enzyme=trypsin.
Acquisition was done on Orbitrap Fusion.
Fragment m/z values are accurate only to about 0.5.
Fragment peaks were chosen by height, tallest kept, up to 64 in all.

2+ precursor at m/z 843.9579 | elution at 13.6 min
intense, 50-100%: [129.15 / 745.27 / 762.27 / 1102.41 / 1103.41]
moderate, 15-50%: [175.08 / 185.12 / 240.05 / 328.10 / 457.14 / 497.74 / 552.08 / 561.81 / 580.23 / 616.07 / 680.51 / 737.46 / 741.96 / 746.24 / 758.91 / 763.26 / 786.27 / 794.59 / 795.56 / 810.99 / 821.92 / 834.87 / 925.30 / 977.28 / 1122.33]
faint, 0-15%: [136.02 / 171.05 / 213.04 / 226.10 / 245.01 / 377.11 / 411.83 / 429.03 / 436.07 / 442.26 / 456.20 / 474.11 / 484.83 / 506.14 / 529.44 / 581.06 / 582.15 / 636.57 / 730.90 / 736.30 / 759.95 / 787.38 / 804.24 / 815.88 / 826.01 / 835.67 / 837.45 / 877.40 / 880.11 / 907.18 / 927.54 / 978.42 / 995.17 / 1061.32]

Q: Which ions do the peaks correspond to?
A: 136.02 [Y immonium] | 175.08 [y1] | 185.12 [a2] | 213.04 [b2] | 328.10 [b3] | 457.14 [b4] | 680.51 [y11++] | 745.27 [y6-NH3] | 746.24 [y6-NH3 iso1] | 762.27 [y6] | 763.26 [y6 iso1] | 794.59 [y13++] | 834.87 [p-H2O++] | 877.40 [y7] | 925.30 [b8] | 1102.41 [y9] | 1103.41 [y9 iso1]

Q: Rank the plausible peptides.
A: VLDEKPKDPVVYER (99%)

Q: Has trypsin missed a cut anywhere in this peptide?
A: The number of missed sites is 1: after K7.